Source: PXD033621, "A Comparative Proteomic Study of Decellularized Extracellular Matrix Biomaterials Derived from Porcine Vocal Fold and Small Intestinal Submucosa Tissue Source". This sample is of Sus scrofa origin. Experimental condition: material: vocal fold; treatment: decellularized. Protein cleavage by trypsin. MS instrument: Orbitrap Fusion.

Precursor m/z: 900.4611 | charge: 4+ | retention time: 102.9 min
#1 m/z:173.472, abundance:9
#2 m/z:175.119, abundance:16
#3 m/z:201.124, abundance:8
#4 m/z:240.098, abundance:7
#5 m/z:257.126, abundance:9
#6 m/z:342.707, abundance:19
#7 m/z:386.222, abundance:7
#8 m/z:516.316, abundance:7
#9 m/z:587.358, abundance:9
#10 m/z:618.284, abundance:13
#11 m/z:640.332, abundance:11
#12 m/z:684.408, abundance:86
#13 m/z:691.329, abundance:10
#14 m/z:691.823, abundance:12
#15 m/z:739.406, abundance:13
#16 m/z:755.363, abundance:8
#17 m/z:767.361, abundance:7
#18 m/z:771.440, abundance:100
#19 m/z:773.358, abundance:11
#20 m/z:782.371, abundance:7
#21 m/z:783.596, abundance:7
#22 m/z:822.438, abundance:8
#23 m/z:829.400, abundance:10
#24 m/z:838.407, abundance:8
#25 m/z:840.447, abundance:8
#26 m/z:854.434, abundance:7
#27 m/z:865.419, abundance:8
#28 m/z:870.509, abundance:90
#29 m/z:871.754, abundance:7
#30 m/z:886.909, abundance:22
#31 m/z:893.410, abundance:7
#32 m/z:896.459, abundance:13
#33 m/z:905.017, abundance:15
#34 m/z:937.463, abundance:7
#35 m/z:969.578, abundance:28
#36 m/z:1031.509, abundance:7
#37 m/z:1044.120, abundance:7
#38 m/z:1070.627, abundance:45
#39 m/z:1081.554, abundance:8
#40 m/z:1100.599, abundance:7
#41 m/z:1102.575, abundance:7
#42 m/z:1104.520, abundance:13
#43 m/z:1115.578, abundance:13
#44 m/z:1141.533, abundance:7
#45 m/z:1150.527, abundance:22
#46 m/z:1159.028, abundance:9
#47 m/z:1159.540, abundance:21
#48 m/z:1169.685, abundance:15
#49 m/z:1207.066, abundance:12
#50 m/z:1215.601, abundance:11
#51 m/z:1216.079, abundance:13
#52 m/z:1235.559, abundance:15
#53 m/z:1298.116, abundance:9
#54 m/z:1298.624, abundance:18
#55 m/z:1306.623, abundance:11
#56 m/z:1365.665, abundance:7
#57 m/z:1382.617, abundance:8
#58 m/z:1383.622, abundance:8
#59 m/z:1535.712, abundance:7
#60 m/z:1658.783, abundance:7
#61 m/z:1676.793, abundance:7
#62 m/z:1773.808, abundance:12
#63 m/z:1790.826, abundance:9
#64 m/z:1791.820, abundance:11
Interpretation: QQTPDRPSPNMFYIDPEKGDIVTVVSPALLDR
Conf.: 90%
Runners-up: none in contention
PTMs: none; Chemical formula: C159H252N42O51S; Theoretical neutral mass: 3597.8137 Da; Precursor mass error: +0.4 ppm; Intensity explained: 74%; Measured neutral mass: 3597.815 Da; Residues whose order the peaks leave open: T3-F12, Y13-I14, P16-D20, L29-D31
Marked peaks:
175.119 → y1
201.124 → internal VT
240.098 → b2-NH3
257.126 → b2
342.707 → y6++
386.222 → y7++
516.316 → y4
587.358 → y5
618.284 → b11-NH3++
640.332 → internal PEKGDI
684.408 → y6
691.329 → b12-H2O++
691.823 → b12-NH3++
771.440 → y7
773.358 → b13-NH3++
829.400 → b14-H2O++
838.407 → b14++
870.509 → y8
886.909 → b15-H2O++
893.410 → b8-NH3
905.017 → y17++
969.578 → y9
1070.627 → y10
1100.599 → y20++
1104.520 → b10-NH3
1150.527 → b20-NH3++
1159.028 → b20++
1169.685 → y11
1207.066 → b21-NH3++
1235.559 → b11-NH3
1306.623 → b23-H2O++
1382.617 → b12-NH3
1383.622 → b12-NH3 iso1
1658.783 → b14-NH3
1773.808 → b15-NH3
1790.826 → b15
1791.820 → b15 iso1